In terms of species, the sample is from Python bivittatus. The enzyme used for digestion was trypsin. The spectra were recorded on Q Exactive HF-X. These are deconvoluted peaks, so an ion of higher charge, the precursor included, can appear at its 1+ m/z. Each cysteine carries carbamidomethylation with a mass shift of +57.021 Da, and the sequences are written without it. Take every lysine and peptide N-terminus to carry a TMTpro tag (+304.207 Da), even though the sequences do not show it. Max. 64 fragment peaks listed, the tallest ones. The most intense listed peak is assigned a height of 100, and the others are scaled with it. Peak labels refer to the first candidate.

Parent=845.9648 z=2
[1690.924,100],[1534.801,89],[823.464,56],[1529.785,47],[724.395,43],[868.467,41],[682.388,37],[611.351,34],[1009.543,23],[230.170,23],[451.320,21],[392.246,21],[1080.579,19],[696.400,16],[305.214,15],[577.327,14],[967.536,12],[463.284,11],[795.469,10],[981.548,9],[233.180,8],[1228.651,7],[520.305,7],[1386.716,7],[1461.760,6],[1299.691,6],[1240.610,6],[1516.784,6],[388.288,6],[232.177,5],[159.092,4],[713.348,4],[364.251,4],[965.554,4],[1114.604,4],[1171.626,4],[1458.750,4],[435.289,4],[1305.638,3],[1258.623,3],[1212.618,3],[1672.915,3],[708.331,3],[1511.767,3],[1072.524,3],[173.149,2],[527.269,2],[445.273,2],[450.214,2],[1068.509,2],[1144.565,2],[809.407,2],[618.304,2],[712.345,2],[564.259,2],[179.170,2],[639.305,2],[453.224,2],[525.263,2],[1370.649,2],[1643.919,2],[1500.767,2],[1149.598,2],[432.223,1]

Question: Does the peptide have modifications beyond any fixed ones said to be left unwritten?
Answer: Negative.

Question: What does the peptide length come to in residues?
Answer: Residue count: 10.

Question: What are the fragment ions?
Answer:
159.092  immonium W
305.214  cleaved tag
364.251  a1
392.246  b1
435.289  a2
445.273  b2-H2O
451.320  y1
463.284  b2
520.305  b3
577.327  b4
611.351  y2
682.388  y3
696.400  a5
724.395  b5
795.469  a6
823.464  b6
868.467  y4
967.536  y5
981.548  a7
1009.543  b7
1080.579  b8
1114.604  y6
1171.626  y7
1212.618  a9
1228.651  y8
1240.610  b9
1299.691  y9
1690.924  precursor

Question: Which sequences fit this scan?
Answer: {"SAGGFVWACK": "99%"}